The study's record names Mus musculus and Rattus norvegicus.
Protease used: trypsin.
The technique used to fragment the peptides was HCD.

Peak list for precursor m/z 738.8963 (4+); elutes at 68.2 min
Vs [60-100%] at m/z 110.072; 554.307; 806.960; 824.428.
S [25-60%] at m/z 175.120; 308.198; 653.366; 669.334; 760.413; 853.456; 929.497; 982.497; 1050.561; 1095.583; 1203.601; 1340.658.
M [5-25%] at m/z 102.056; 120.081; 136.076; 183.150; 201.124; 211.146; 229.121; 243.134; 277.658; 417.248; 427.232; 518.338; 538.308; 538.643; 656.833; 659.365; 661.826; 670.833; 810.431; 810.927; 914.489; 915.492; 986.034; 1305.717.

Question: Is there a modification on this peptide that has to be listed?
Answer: No, nothing to report.

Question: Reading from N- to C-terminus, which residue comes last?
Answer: Arginine (R)

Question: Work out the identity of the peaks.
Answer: 175.120 y1; 417.248 y3; 554.307 y4; 277.658 y4++; 669.334 y5; 853.456 y7; 427.232 y7++; 982.497 y8; 1095.583 y9; 1305.717 y11; 653.366 y11++; 806.960 y14++; 538.308 y14+++; 659.365 b5; 760.413 b6; 914.489 b8; 1203.601 b11; 1340.658 b12; 670.833 b12++; 824.428 b15++; 929.497 b17++; 986.034 b18++; 1050.561 b19++; 661.826 b12-H2O++; 183.150 PI-CO internal; 211.146 PI internal; 243.134 LE internal; 308.198 PPI internal; 518.338 PPIPI internal; 102.056 imm(E); 110.072 imm(H); 120.081 imm(F); 538.643 y14+++ 13C; 915.492 b8 13C

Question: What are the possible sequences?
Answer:
1. RLNFQTPGMASHPPIPILELADHIER (very strong)

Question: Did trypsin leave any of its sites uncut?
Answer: Missed cleavages: 1; C-terminal to R1.

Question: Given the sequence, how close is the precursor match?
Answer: The error is +4.1 ppm relative to the theoretical m/z of 738.8933.